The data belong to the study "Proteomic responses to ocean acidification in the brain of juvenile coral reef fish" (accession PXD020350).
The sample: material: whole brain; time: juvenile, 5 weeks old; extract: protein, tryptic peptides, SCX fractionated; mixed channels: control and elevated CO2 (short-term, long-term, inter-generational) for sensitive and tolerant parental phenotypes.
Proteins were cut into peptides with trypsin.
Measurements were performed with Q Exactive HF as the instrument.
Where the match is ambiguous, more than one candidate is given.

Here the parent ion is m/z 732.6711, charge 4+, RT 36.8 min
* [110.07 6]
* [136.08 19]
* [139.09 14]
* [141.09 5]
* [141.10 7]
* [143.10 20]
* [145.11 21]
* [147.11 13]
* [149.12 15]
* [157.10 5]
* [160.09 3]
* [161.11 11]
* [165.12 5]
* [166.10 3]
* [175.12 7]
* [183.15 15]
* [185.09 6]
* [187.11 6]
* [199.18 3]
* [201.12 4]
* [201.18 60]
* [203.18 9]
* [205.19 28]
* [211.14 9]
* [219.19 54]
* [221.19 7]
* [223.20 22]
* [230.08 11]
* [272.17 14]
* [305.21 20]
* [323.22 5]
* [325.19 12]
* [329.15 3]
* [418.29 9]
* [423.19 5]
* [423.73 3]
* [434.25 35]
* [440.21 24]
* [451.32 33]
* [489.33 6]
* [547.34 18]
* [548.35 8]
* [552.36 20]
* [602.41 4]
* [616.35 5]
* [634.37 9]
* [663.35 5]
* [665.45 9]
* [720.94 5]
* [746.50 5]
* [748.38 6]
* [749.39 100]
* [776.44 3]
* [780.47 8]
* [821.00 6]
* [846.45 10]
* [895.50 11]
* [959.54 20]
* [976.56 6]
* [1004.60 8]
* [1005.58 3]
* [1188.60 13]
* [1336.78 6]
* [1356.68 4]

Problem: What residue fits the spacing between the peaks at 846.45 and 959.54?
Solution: For a gap of 113.09, the match is leucine or isoleucine (L/I), with residue mass 113.08.

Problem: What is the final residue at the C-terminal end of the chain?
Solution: Lysine, written K.

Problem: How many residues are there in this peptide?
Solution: The peptide has 18 residues.

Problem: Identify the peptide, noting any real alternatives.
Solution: [iTRAQ8plex]-ELSDPLNDVSLIK[iTRAQ8plex]DDLTK[iTRAQ8plex], 0.99

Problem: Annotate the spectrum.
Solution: 305.21 is whole tag, 325.19 is internal-PLN, 329.15 is internal-NDV, 434.25 is b1, 440.21 is internal-DPLN, 451.32 is y1, 547.34 is b2, 552.36 is y2, 616.35 is b3-18, 634.37 is b3, 665.45 is y3, 720.94 is y7^2, 749.39 is b4, 776.44 is internal-IK[iTRAQ8plex]DD, 780.47 is y4, 821.00 is y9^2, 846.45 is b5, 895.50 is y5, 959.54 is b6, 976.56 is y12-17^2, 1188.60 is b8, 1356.68 is b10-18

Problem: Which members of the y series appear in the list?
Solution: y1, y2, y3, y4, y5, y7 and y9.

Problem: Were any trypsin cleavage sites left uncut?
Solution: It contains 1, located after K13.

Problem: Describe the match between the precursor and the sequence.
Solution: With a calculated m/z of 732.6731, the error comes to -2.7 ppm.